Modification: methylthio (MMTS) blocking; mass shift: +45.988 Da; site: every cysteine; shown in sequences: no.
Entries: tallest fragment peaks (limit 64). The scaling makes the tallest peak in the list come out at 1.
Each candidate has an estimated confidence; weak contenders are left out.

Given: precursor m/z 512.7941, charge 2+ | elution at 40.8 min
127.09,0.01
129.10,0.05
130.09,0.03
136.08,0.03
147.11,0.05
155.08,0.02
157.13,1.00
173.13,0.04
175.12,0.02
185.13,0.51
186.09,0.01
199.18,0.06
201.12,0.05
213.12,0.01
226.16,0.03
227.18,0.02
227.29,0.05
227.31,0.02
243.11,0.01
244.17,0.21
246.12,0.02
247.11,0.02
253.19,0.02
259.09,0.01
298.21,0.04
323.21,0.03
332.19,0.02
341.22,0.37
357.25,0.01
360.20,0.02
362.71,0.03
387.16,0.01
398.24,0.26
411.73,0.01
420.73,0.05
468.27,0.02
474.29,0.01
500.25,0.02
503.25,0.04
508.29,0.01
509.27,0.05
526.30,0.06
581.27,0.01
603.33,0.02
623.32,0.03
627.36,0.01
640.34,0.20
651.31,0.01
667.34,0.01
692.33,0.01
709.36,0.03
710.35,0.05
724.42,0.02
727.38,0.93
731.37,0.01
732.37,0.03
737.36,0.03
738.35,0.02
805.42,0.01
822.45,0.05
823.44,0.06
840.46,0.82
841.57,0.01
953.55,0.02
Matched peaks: internal-GP-CO (127.09), y1-H2O (129.10), y1-NH3 (130.09), y1 (147.11), internal-GP (155.08), a2 (157.13), internal-LS-CO (173.13), b2 (185.13), internal-QG (186.09), internal-LL-CO (199.18), internal-LS (201.12), y2-H2O (226.16), internal-LL (227.18), internal-NQ (243.11), y2 (244.17), b3 (298.21), y3-H2O (323.21), y3 (341.22), internal-SNQG (387.16), y4 (398.24), y8-H2O 2+ (411.73), y8 2+ (420.73), y9-H2O 2+ (468.27), y5-NH3 (509.27), y5 (526.30), y6-NH3 (623.32), y6 (640.34), b7-NH3 (667.34), y7-H2O (709.36), y7-NH3 (710.35), y7 (727.38), y8-H2O (822.45), y8-NH3 (823.44), y8 (840.46), y9 (953.55)
Possible identities:
1) ALLSNQGPPK [near certain]
Modified residues: none | Molecular formula: C45H77N13O14 | Monoisotopic mass: 1023.5713 Da | Precursor mass error: +2.3 ppm | Bond coverage: 9 of 9 | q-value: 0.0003 | Observed mass: 1023.574 Da | Peptide ends: one end was not made by the enzyme

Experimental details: The analysed material came from Arabidopsis thaliana. Sample conditions: strain: Col-0; material: seedlings, 7-day-old; extract: streptavidin pull-down of biotinylated proteins, on-bead trypsin digest. Proteins were subjected to digestion with trypsin. The mass spectrometer used was Orbitrap Exploris 480, with HCD as the fragmentation method.